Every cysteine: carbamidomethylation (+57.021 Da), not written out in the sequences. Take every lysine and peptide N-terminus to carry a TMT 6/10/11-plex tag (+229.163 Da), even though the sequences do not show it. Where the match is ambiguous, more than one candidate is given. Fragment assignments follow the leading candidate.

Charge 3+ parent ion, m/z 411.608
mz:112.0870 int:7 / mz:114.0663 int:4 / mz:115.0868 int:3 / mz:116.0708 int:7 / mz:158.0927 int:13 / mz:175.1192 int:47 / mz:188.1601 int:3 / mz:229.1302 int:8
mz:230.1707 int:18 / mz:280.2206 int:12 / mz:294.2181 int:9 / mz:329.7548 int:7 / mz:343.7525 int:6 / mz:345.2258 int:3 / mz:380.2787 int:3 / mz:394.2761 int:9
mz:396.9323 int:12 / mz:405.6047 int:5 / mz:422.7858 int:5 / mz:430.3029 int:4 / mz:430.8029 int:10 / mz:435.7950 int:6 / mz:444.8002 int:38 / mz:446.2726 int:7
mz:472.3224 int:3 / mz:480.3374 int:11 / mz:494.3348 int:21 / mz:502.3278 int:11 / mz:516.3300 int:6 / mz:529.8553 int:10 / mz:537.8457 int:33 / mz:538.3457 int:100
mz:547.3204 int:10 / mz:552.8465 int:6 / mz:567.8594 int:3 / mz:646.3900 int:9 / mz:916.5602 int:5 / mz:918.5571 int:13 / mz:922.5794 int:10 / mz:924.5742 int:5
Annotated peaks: 112.0870 -> imm(R-NH3), 158.0927 -> y(1)-NH3+, 175.1192 -> y(1)+, 229.1302 -> y(2)-NH3+, 230.1707 -> intact tag, 294.2181 -> b(1)++, 343.7525 -> b(2)++, 345.2258 -> y(3)+, 394.2761 -> b(3)++, 405.6047 -> prec-H2O+++, 435.7950 -> b(4)-H2O++, 444.8002 -> b(4)++, 446.2726 -> y(4)+, 494.3348 -> b(5)++, 529.8553 -> b(6)++, 547.3204 -> y(5)+, 646.3900 -> y(6)+
Peptide: KVTTVAR (0.99)
Elemental formula: C49[13C]8H103N13[15N]2O14
Monoisotopic mass: 1231.8018 Da
Backbone bonds with an ion: 6 of 6
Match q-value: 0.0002
From protein: Bicarbonate transport ATP-binding protein CmpC (cmpC, Q55107)
Residues: 267-273

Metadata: Sample origin: Synechococcus elongatus PCC 7942 = FACHB-805. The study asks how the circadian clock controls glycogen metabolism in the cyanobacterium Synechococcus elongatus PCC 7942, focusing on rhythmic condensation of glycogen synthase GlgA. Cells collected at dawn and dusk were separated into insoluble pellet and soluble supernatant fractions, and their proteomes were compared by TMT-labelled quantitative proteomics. Sample conditions: strain: PCC 7942; time: dusk; extract: insoluble pellet fraction. Protein digestion was performed with trypsin. Acquired on Orbitrap Fusion Lumos with HCD.